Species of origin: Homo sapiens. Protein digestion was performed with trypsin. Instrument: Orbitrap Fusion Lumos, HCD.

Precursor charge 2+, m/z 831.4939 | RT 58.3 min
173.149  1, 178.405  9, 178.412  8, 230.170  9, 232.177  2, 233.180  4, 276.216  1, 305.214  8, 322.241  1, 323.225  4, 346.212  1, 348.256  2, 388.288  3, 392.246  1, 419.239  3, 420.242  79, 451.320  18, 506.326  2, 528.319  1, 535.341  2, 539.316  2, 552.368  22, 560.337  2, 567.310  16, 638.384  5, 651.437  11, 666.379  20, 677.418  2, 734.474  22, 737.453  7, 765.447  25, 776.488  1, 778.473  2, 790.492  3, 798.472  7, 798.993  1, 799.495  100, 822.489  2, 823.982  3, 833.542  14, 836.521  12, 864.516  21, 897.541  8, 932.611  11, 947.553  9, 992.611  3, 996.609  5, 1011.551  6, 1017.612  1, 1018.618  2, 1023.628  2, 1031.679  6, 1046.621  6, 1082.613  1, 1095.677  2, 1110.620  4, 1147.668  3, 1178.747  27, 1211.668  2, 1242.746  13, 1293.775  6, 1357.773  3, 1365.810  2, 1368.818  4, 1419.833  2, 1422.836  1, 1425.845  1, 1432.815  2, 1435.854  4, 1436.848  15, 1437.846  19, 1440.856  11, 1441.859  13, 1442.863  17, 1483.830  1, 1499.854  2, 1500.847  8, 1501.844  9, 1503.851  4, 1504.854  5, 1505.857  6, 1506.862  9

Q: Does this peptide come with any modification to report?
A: Yes: a TMTpro tag on the N-terminus, deamidation on N1, oxidation on M6 and a TMTpro tag on K9.

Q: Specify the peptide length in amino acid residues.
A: The peptide is 9 residues long.

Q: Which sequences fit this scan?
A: (tmtpro)-N(deam)FVVVM(ox)VTK(tmtpro)
Match confidence: secure

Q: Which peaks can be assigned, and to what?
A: cleaved tag 305.214, int(FVV) 346.212, a1+ 392.246, b1+ 420.242, y1+ 451.320, y2-NH3+ 535.341, a2+ 539.316, y2+ 552.368, b2+ 567.310, a3+ 638.384, y3+ 651.437, b3+ 666.379, y4-CH4SO+ 734.474, a4+ 737.453, b4+ 765.447, y4+ 798.472, prec-CH4SO++ 799.495, prec-H2O++ 822.489, y5-CH4SO+ 833.542, a5+ 836.521, b5+ 864.516, y5+ 897.541, y6-CH4SO+ 932.611, b6-CH4SO+ 947.553, y6+ 996.609, b6+ 1011.551, y7-CH4SO+ 1031.679, b7-CH4SO+ 1046.621, y7+ 1095.677, b7+ 1110.620, b8-CH4SO+ 1147.668, y8-CH4SO+ 1178.747, b8+ 1211.668, y8+ 1242.746

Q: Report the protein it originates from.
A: UV excision repair protein RAD23 homolog A (RAD23A, P54725), residues 70 to 78; number of other genes with the same peptide: 1.

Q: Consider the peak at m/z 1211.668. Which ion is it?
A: At m/z 1211.668: b8+, corresponding to the first 8 residues (NFVVVMVT), charge 1+.

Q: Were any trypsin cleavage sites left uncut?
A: Missed sites: 0.